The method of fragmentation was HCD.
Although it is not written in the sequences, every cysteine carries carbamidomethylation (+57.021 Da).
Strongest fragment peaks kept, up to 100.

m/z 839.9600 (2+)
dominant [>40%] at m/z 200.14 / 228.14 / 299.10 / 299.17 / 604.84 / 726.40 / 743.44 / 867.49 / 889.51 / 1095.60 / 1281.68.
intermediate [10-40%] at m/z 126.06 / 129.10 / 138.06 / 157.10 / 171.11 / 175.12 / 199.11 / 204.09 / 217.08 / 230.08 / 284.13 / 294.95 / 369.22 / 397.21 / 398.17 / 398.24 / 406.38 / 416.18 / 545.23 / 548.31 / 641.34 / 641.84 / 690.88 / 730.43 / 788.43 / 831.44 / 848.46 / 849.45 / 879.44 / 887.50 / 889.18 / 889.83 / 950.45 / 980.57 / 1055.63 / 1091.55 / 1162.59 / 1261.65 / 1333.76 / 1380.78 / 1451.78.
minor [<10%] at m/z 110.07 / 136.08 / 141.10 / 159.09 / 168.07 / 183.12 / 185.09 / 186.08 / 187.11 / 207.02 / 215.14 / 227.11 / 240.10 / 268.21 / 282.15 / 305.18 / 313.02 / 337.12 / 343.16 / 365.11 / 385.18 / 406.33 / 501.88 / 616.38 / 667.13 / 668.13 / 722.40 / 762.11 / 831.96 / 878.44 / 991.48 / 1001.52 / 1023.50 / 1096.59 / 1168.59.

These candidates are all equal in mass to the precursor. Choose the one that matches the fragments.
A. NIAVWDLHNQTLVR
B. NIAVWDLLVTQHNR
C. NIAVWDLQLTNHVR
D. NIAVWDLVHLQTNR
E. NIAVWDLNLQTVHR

Selected: A, NIAVWDLHNQTLVR. b and y ions matched to peaks: 15 for A, 13 for B, 13 for C, 13 for D and 13 for E.

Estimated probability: 0.99
Ion assignments: immonium H (110.07); immonium W (159.09); int. AV (171.11); y1 (175.12); a2 (200.14); int. TL (215.14); b2 (228.14); b3-17 (282.15); b3 (299.17); b4 (398.24); y9(2+) (548.31); y5 (616.38); y10(2+) (641.34); y10(2+)+i (641.84); y11(2+) (690.88); y12(2+) (726.40); y6 (730.43); parent-17(2+) (831.44); y7 (867.49); y8 (980.57); y9 (1095.60); y10 (1281.68); y12 (1451.78)